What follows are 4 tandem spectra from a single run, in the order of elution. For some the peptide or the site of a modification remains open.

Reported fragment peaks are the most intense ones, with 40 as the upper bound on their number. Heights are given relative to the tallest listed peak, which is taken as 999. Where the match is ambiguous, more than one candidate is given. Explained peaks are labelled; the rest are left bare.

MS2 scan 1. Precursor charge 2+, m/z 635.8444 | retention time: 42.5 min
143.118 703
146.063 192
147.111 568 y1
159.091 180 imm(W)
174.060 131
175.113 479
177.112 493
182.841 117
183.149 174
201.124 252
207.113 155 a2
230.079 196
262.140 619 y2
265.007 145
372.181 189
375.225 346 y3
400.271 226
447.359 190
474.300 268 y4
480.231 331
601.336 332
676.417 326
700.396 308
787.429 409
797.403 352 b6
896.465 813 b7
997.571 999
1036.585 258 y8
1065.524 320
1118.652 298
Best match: SFK[Methyl]YAWVLDK
Match confidence: 85%
Close rivals: another sequence or form, 15%
Elemental formula: C63H91N13O15; Explained intensity: 34%; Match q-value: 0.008

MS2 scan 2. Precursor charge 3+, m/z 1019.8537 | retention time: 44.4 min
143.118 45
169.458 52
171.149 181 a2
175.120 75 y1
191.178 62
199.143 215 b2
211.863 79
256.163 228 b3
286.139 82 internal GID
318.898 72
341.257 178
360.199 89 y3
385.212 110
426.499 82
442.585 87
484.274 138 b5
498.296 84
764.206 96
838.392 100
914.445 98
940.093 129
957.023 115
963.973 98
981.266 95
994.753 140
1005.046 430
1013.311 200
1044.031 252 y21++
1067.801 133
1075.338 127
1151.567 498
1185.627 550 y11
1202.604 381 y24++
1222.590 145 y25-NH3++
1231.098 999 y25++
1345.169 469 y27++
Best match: VVGIDLGTTN[Deamidated]SAVAAMEGGKPTIVTNAEGQR
Match confidence: 80%
Close rivals: another sequence or form, 20%

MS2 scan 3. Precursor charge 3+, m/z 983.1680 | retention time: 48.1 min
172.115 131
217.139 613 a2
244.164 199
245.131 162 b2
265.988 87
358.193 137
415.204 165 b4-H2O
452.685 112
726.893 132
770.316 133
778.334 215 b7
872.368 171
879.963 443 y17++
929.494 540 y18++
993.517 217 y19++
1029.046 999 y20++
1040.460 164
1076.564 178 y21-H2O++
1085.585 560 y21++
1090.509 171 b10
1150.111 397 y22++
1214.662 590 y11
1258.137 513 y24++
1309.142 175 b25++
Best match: MISTSEEIAQVGTISAN[Deamidated]GEREIGELIAK
Match confidence: 85%
Close rivals: another sequence or form, 15%
Elemental formula: C124H211N33O47S; Explained intensity: 82%; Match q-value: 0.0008

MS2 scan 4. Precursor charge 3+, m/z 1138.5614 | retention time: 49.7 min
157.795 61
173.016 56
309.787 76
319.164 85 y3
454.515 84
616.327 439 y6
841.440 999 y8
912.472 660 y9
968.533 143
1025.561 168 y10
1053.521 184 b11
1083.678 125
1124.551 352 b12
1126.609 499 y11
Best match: HTGAGILSMANAGPNTN[Deamidated]GSQFFITLAPQPSLDGK
Match confidence: 50%
Close rivals: HTGAGILSMANAGPN[Deamidated]TNGSQFFITLAPQPSLDGK, 10%; another sequence or form, 40%

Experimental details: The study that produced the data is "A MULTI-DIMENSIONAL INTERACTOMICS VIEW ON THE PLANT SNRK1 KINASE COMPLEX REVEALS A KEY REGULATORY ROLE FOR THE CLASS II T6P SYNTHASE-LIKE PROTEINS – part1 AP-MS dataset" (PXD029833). Sample species: Arabidopsis thaliana. The proteins were cleaved with trypsin.